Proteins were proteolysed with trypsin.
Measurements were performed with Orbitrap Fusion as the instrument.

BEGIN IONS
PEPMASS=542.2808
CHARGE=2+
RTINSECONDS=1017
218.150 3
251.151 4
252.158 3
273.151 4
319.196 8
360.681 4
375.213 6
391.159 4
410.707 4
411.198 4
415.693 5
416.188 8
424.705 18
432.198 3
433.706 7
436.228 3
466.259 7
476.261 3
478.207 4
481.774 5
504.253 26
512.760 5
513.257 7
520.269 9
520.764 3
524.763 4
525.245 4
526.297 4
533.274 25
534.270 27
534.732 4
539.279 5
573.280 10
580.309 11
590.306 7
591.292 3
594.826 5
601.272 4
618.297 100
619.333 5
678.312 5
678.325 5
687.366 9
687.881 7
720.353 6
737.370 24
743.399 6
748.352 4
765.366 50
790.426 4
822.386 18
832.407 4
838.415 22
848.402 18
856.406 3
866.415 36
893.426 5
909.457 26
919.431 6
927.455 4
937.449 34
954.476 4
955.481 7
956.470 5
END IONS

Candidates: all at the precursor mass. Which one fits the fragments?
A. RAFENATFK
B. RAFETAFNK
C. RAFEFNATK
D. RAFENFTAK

Answer: D

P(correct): 0.99
Fragment annotation: y2 +AK at 218.150; y3 +T at 319.196; y4 +F at 466.259; y5 +N at 580.309; y7 +FE at 856.406; y8 +A at 927.455; b3 +RAF at 375.213; b4 +E at 504.253; b5 +N at 618.297; b6 +F at 765.366; b7 +T at 866.415; b7^2 at 433.706; b8 +A at 937.449; y7-H2O at 838.415; y8-H2O at 909.457; b5-NH3 at 601.272; b6-NH3 at 748.352; b7-H2O at 848.402; b7-H2O^2 at 424.705; b8-H2O at 919.431; a4 at 476.261; a5 at 590.306; a6 at 737.370; prec-H2O^2 at 533.274; int. FEN at 391.159